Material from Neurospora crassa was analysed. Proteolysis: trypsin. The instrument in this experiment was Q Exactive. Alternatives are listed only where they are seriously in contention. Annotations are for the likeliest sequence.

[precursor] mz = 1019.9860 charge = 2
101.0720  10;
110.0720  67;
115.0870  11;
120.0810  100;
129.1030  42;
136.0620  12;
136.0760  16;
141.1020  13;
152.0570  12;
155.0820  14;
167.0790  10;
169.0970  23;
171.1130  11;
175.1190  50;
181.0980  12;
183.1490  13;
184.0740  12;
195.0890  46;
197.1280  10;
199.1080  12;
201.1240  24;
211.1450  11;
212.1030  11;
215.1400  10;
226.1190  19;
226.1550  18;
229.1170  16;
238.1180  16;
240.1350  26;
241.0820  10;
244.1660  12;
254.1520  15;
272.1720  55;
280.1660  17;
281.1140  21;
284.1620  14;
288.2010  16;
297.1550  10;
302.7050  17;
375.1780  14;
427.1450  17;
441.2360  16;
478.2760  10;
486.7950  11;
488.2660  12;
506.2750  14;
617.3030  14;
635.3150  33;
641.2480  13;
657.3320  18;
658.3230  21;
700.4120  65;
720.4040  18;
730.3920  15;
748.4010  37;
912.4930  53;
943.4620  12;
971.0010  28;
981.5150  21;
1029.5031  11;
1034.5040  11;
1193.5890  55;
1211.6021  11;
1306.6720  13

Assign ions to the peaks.
y1	175.1190
y2	288.2010
y7	700.4120
y9	912.4930
b2	195.0890
b5	506.2750
b6	635.3150
b7	748.4010
y10-H3PO4	981.5150
y12-H3PO4	1193.5890
y13-H3PO4	1306.6720
b4-H2O	375.1780
b5-H2O	488.2660
b6-H2O	617.3030
b7-H2O	730.3920
b10-H3PO4	1029.5031
a5	478.2760
a7	720.4040
precursor-H3PO4++	971.0010
int(GP)	155.0820
int(GI)	171.1130
int(PT-H2O)	181.0980
int(LP-CO)	183.1490
int(TL-H2O)	197.1280
int(PT)	199.1080
int(LP)	211.1450
int(TL)	215.1400
int(PTLE)	441.2360
Imm-H	110.0720

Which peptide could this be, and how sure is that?
HGPTLELPDS(ph)PDGGINALR
Conf.: 99%

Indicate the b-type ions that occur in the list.
b2, b5, b6 and b7.